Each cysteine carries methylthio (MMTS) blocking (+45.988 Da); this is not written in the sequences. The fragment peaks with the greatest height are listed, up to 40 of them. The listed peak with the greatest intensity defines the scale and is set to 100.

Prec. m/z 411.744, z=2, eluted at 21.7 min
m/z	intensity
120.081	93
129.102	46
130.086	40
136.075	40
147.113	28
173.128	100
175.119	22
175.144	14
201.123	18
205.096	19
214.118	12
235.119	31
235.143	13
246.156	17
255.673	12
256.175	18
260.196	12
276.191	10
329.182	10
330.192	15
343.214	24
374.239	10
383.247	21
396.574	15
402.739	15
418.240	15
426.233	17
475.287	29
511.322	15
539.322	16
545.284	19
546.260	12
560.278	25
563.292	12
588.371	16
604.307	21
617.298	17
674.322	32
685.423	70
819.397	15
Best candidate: HPLTNLK (confidence 99%)
Modifications: none | Chemical formula: C37H63N11O10 | Intensity explained: 42% | Backbone bonds with an ion: 6 of 6 | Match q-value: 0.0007
Matched peaks: y1-H2O 129.10, y1-NH3 130.09, y1 147.11, b2 235.12, y2 260.20, LTN internal 329.18, b3-H2O 330.19, y6 2+ 343.21, y3 374.24, parent-H2O 2+ 402.74, PLTN internal 426.23, y4 475.29, PLTNL internal 539.32, b5-H2O 545.28, b5 563.29, y5 588.37, y6 685.42

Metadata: Organism of origin: Marchantia polymorpha. The peptides result from digestion with trypsin. Data were collected with HCD fragmentation on Orbitrap Exploris 480.